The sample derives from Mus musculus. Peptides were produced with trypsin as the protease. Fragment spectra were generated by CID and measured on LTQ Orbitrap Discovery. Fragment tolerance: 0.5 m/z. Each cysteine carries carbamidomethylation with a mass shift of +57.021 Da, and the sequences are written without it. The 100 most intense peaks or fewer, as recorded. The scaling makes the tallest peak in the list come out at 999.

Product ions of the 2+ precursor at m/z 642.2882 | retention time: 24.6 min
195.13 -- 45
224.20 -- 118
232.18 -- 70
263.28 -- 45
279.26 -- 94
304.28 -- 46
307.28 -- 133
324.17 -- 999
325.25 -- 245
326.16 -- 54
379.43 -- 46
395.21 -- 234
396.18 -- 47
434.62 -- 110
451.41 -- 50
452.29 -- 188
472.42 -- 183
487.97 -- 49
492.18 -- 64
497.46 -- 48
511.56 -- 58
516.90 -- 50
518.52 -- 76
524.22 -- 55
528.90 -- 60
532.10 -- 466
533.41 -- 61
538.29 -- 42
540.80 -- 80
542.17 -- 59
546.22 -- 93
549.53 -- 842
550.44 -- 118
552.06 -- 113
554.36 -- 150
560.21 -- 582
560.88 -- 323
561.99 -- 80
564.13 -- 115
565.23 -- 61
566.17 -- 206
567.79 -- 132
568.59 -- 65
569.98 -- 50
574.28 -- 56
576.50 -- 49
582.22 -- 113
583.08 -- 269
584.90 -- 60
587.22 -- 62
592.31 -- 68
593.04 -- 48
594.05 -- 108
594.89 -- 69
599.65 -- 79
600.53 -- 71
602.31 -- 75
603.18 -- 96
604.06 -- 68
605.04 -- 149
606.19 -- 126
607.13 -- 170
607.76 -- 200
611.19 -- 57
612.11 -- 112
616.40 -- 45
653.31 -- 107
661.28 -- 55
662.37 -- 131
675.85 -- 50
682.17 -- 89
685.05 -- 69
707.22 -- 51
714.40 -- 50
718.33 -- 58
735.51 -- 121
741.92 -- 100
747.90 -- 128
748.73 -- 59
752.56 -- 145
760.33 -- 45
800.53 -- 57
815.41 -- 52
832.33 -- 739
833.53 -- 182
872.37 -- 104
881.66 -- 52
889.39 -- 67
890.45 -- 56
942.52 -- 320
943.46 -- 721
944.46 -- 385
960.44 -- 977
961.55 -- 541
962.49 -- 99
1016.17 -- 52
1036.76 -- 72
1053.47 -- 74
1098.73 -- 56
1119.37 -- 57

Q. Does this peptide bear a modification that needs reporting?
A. No, none to report.

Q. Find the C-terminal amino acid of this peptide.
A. The residue is arginine (R).

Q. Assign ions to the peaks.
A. y2 232.18; b2 324.17; y3 395.21; y3 M+1 396.18; b3 452.29; b4-NH3 492.18; y4 532.10; y9(2+) 549.53; y5 661.28; y7-NH3 815.41; y7 832.33; b7-NH3 872.37; b7 889.39; y8 960.44; y8 M+1 961.55

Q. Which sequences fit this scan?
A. WHQGNEHYGR
Estimated confidence: 99%